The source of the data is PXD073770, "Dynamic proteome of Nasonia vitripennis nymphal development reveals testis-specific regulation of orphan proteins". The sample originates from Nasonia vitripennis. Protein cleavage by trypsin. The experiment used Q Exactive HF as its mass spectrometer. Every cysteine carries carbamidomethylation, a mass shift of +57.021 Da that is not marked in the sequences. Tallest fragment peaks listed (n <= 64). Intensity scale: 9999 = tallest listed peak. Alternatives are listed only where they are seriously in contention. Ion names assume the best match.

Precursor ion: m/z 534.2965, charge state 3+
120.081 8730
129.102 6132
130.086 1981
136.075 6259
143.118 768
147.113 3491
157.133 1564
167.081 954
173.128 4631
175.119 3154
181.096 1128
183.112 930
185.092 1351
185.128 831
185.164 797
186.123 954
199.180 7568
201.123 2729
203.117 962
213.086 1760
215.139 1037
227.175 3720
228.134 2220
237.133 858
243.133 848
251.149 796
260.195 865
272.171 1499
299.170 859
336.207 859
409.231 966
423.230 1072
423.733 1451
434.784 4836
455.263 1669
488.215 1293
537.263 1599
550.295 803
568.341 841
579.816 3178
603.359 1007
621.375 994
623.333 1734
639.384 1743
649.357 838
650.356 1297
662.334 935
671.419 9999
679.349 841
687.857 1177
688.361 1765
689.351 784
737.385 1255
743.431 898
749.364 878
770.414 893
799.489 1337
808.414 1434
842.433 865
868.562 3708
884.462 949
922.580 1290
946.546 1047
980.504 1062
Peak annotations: 175.119 -> y1; 671.419 -> y6; 946.546 -> y8; 579.816 -> y10²⁺; 623.333 -> y11²⁺; 687.857 -> y12²⁺; 227.175 -> b2; 199.180 -> a2; 488.215 -> internal-PDFQ; 120.081 -> imm. F; 688.361 -> y12²⁺ 13C
Plausible peptides:
  LLESPDFQPSIAKR	secure
Chemical formula: C72H117N19O22 | Calculated monoisotopic mass: 1599.8621 Da | Precursor mass error: +3.5 ppm | Matched intensity: 34% | Cleavages seen: 6 of 13 | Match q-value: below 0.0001 | Stretches of unproven order: P5-D6, F7-Q8, P9-K13